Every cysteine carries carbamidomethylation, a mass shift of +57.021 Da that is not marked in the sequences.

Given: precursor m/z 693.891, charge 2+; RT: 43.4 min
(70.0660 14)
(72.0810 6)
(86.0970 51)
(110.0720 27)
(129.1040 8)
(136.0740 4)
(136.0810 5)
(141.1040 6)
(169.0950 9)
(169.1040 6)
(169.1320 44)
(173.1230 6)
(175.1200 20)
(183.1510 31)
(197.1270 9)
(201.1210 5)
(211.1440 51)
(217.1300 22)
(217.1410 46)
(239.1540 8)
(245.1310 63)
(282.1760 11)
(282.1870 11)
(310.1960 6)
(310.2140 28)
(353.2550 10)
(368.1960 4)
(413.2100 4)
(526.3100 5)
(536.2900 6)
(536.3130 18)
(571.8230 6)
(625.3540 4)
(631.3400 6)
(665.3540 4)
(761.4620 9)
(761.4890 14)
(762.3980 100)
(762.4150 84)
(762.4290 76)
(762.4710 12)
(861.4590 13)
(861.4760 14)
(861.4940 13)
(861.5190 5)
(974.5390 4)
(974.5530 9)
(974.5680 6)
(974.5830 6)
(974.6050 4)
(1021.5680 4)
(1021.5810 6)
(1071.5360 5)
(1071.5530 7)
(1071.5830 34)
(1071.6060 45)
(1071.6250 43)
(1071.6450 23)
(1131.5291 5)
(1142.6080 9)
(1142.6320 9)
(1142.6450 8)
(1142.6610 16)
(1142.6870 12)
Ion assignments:
175.1200: y1 +R
665.3540: y5
762.4150: y6 +P
861.4760: y7 +V
974.5680: y8 +L
1071.6250: y9 +P
536.3130: y9++
1142.6610: y10 +A
571.8230: y10++
245.1310: b2 +LM
526.3100: b5 +APL
217.1410: a2
310.2140: int(PLV)
70.0660: imm. P
72.0810: imm. V
86.0970: imm. L/I
Putative IDs: {"LMAPLVPFITER": "99%"}
Modified residues: none; Molecular formula: C65H107N15O16S; Calculated monoisotopic mass: 1385.7741 Da; Backbone bonds with an ion: 7 of 11; Organism: Streptomyces globisporus; Residues whose order the peaks leave open: L1-M2, F8-E11

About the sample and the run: Material from Streptomyces globisporus was analysed. Experimental condition: material: mycelium; setting: rhizosphere isolate of wild medicinal plants; medium: ISP-4 broth; time: 3 days growth; extract: intracellular proteins, tryptic digest. The peptides result from digestion with trypsin. Data were collected on TripleTOF 5600.